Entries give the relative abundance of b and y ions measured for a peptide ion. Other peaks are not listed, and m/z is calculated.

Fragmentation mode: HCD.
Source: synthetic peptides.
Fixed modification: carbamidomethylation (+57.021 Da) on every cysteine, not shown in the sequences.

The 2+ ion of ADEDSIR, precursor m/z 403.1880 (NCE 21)
(175.119) 124 "y1"
(187.071) 575 "b2"
(288.203) 46 "y2"
(310.156) 41 "y5^2"
(316.114) 59 "b3"
(367.669) 73 "y6^2"
(375.235) 249 "y3"
(431.141) 21 "b4"
(490.262) 475 "y4"
(518.173) 12 "b5"
(619.305) 1000 "y5"
(734.332) 380 "y6"

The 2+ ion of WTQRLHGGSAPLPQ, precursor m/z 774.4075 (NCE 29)
(147.076) 84 "y1"
(244.129) 1000 "y2"
(288.134) 4 "b2"
(357.213) 15 "y3"
(440.233) 5 "b7^2"
(454.266) 67 "y4"
(468.744) 11 "b8^2"
(512.260) 30 "b9^2"
(525.303) 15 "y5"
(547.778) 179 "b10^2"
(572.294) 20 "b4"
(596.305) 83 "b11^2"
(630.844) 6 "y12^2"
(652.847) 155 "b12^2"
(669.357) 7 "y7"
(681.368) 6 "y13^2"
(685.378) 22 "b5"
(701.373) 29 "b13^2"
(726.378) 12 "y8"
(822.437) 52 "b6"
(863.437) 15 "y9"
(879.458) 16 "b7"
(936.480) 10 "b8"
(976.521) 3 "y10"
(1023.512) 19 "b9"
(1094.549) 157 "b10"
(1132.622) 4 "y11"
(1191.602) 10 "b11"
(1260.681) 16 "y12"
(1304.686) 389 "b12"

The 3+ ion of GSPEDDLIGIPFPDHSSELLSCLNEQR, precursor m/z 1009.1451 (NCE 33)
(175.119) 610 "y1"
(303.178) 567 "y2"
(432.220) 120 "y3"
(546.263) 327 "y4"
(659.347) 107 "y5"
(714.294) 316 "b7"
(786.875) 269 "y13^2"
(819.378) 287 "y6"
(884.400) 635 "b9"
(892.915) 889 "y15^2"
(906.410) 1000 "y7"
(966.449) 163 "y16^2"
(997.484) 102 "b10"
(1014.976) 506 "y17^2"
(1019.494) 586 "y8"
(1132.578) 335 "y9"
(1261.620) 108 "y10"
(1348.653) 371 "y11"
(1435.685) 400 "y12"
(1572.744) 126 "y13"

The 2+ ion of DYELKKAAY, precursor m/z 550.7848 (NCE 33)
(182.081) 1000 "y1"
(253.118) 401 "y2"
(279.098) 981 "b2"
(290.676) 6 "y5^2"
(324.155) 23 "y3"
(325.163) 2 "b5^2"
(347.218) 84 "y6^2"
(408.140) 564 "b3"
(411.740) 251 "y7^2"
(424.729) 49 "b7^2"
(452.250) 374 "y4"
(460.248) 132 "b8^2"
(493.271) 509 "y8^2"
(521.224) 52 "b4"
(580.345) 327 "y5"
(649.319) 8 "b5"
(693.429) 285 "y6"
(777.414) 39 "b6"
(822.472) 229 "y7"
(848.451) 81 "b7"
(919.488) 60 "b8"
(985.535) 4 "y8"

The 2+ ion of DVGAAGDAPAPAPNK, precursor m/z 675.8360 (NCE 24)
(147.113) 264 "y1"
(215.103) 230 "b2"
(272.124) 604 "b3"
(343.161) 769 "b4"
(358.208) 405 "y3"
(414.198) 510 "b5"
(526.298) 715 "y5"
(568.788) 455 "y13^2"
(657.284) 858 "b8"
(694.388) 885 "y7"
(937.474) 1000 "y10"
(1008.511) 943 "y11"
(1136.569) 680 "y13"